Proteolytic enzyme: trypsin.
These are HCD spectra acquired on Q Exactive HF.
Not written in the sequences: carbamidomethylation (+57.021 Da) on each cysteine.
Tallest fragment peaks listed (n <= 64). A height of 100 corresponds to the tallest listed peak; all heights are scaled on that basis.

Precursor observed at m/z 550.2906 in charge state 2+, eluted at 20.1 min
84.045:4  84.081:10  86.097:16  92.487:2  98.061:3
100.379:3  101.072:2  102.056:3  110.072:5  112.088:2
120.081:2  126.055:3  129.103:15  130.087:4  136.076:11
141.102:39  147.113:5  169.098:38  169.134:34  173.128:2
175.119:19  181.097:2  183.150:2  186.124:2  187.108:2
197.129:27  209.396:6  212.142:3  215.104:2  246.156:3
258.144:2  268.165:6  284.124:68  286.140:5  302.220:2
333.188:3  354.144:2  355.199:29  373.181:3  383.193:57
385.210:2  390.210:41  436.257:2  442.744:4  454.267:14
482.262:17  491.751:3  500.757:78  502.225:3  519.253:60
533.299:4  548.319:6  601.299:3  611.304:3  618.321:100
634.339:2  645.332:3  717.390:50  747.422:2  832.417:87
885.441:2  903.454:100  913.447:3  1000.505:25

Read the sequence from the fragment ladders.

The precursor ion at m/z 550.2906 carries charge 2+, so its neutral mass is 1098.567 Da.

Take water plus a proton (19.018) as the start and read the y series from the C-terminus:
y1 175.119: +156.101 = R
y2 246.156: +71.037 = A
y3 333.188: +87.032 = S
y4 390.210: +57.022 = G
y5 519.253: +129.043 = E
y6 618.321: +99.068 = V
y7 717.390: +99.069 = V
y8 832.417: +115.027 = D
y9 903.454: +71.037 = A
y10 1000.505: +97.051 = P
From the last y ion to the intact peptide (MH+): 99.07 = V

b series from the N-terminal end, starting value H+ (1.007):
b2 197.129: +196.122 = a gap (could be P + V, in either order)
b3 268.165: +71.036 = A
b4 383.193: +115.028 = D
b5 482.262: +99.069 = V

Matched peptide: VPADVVEGSAR. Calculated mass: 1098.567 Da.

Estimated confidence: confident
Peak labels: y1 at 175.119, y2 at 246.156, y3 at 333.188, y4 at 390.210, y5 at 519.253, y6 at 618.321, y7 at 717.390, y8 at 832.417, y9 at 903.454, y10 at 1000.505, y10^2 at 500.757, b2 at 197.129, b3 at 268.165, b4 at 383.193, b5 at 482.262, y4-NH3 at 373.181, y5-NH3 at 502.225, y6-NH3 at 601.299, y9-H2O at 885.441, y10-H2O^2 at 491.751, a2 at 169.134, a4 at 355.199, a5 at 454.267, internal PA-CO at 141.102, internal PA at 169.098, internal DV-CO at 187.108, internal DV at 215.104, internal PAD at 284.124, internal ADV at 286.140, internal ADVV at 385.210, internal PADVVE at 611.304, imm. E-H2O at 84.045, imm. E at 102.056, imm. R-NH3 at 112.088